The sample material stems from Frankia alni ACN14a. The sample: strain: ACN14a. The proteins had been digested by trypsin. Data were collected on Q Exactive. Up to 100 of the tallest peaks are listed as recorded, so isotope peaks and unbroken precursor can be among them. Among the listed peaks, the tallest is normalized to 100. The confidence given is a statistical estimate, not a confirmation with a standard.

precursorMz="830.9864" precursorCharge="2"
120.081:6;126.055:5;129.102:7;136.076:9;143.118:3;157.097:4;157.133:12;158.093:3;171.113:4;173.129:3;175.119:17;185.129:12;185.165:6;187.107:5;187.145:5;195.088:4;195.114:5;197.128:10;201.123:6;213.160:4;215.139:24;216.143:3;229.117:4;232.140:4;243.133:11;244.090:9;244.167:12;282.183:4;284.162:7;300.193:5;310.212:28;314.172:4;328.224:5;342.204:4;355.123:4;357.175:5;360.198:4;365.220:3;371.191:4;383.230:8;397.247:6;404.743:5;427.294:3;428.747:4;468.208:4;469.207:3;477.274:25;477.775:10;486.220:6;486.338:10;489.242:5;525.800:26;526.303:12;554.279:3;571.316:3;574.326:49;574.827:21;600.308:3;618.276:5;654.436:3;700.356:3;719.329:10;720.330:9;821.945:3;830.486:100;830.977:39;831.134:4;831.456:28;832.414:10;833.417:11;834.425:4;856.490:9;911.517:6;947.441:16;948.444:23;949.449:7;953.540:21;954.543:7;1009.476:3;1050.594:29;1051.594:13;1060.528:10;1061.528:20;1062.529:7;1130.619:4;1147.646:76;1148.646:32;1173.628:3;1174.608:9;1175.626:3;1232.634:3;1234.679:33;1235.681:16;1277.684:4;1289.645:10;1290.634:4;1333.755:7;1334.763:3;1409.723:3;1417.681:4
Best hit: LTIVSPPPPSADLVVR 0.99
Mods: none
Mass error: +1.4 ppm
Intensity explained: 52%
Backbone bonds with an ion: 9 of 15
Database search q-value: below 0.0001
Source protein: Methylitaconate delta2-delta3-isomerase (FRAAL5281, Q0RF37)
Residues: 328-343
Species: Frankia alni
Peak annotations: 175.119 [y1], 486.338 [y4], 856.490 [y8], 428.747 [y8++], 953.540 [y9], 477.274 [y9++], 1050.594 [y10], 525.800 [y10++], 1147.646 [y11], 574.326 [y11++], 1234.679 [y12], 1333.755 [y13], 215.139 [b2], 328.224 [b3], 427.294 [b4], 1175.626 [b12], 158.093 [y1-NH3], 1130.619 [y11-NH3], 197.128 [b2-H2O], 310.212 [b3-H2O], 187.145 [a2], 185.165 [internal-IV-CO], 187.107 [internal-VS], 195.114 [internal-PP], 201.123 [internal-DL-CO], 213.160 [internal-IV], 229.117 [internal-DL], 282.183 [internal-IVS-H2O], 284.162 [internal-VSP], 300.193 [internal-IVS], 397.247 [internal-IVSP], 468.208 [internal-PPSAD], 216.143 [b2 M+1], 477.775 [y9++ M+1], 526.303 [y10++ M+1], 574.827 [y11++ M+1], 954.543 [y9 M+1], 1051.594 [y10 M+1], 1148.646 [y11 M+1], 1235.681 [y12 M+1], 1334.763 [y13 M+1]